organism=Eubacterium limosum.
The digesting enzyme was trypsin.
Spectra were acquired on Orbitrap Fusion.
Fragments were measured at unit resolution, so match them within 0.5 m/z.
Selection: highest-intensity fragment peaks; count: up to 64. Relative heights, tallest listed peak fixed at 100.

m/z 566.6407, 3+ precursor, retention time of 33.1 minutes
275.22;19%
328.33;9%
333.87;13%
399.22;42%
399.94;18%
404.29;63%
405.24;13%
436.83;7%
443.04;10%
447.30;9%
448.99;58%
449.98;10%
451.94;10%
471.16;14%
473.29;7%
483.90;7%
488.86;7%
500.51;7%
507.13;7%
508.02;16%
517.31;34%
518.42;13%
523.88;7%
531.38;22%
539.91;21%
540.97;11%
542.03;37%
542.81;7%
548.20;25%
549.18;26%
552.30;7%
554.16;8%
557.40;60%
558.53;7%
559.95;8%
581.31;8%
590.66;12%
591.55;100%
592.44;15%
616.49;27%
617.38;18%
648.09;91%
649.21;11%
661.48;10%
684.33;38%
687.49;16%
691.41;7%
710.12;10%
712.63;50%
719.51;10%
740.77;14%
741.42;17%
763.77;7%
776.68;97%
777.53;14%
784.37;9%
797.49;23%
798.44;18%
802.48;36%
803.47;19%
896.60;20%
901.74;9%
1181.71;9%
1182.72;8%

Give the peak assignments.
275.22 [y3]; 399.22 [b8++]; 404.29 [y4]; 405.24 [y4 isotope]; 448.99 [b9++]; 508.02 [y10++]; 517.31 [y5]; 518.42 [y5 isotope]; 542.03 [b11++]; 557.40 [y11++]; 591.55 [b12++]; 616.49 [y6]; 648.09 [b13++]; 684.33 [b7]; 687.49 [y7]; 712.63 [b14++]; 776.68 [b16++]; 797.49 [b8]; 802.48 [y8]; 803.47 [y8 isotope]; 896.60 [b9]; 1181.71 [b12]; 1182.72 [b12 isotope]

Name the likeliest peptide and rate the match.
PQGNSTVLVDAVLEGAK
Assignment confidence: 99%
Other possibilities: -

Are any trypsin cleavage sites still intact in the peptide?
None present.

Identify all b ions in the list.
b7, b8, b9, b11, b12, b13, b14 and b16.

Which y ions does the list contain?
y3, y4, y5, y6, y7, y8, y10 and y11.